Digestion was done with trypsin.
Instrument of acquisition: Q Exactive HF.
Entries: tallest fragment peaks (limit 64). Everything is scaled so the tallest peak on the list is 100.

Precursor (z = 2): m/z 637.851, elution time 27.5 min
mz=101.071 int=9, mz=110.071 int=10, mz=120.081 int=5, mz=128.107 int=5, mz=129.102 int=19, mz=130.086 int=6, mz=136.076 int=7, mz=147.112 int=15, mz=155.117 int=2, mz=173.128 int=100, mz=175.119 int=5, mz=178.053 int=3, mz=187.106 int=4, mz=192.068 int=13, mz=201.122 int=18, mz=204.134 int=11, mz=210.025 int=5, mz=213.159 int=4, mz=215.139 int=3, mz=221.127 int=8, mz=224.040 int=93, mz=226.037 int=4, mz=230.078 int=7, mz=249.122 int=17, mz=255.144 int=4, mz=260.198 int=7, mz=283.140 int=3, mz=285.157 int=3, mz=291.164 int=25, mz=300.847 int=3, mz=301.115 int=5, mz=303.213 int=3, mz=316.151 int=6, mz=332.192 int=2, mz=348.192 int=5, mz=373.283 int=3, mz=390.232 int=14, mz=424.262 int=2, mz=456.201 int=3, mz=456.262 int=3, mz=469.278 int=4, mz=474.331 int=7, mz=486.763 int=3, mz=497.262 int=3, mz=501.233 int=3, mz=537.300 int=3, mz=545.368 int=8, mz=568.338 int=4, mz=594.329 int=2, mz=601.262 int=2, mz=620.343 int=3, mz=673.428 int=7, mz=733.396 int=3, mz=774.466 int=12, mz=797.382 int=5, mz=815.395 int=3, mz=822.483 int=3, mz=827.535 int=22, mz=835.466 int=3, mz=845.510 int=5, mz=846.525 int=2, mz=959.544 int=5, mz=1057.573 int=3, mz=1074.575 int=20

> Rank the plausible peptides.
{"TVDNATQATLIK": "99%"}

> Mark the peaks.
m/z 101.07: imm Q
m/z 129.10: y1-H2O
m/z 130.09: y1-NH3
m/z 147.11: y1
m/z 173.13: a2
m/z 201.12: b2
m/z 260.20: y2
m/z 301.12: int(DNA)
m/z 316.15: b3
m/z 373.28: y3
m/z 474.33: y4
m/z 501.23: b5
m/z 545.37: y5
m/z 673.43: y6
m/z 774.47: y7
m/z 845.51: y8
m/z 959.54: y9
m/z 1057.57: y10-NH3
m/z 1074.58: y10

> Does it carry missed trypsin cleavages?
No.

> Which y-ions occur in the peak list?
y1, y2, y3, y4, y5, y6, y7, y8, y9 and y10.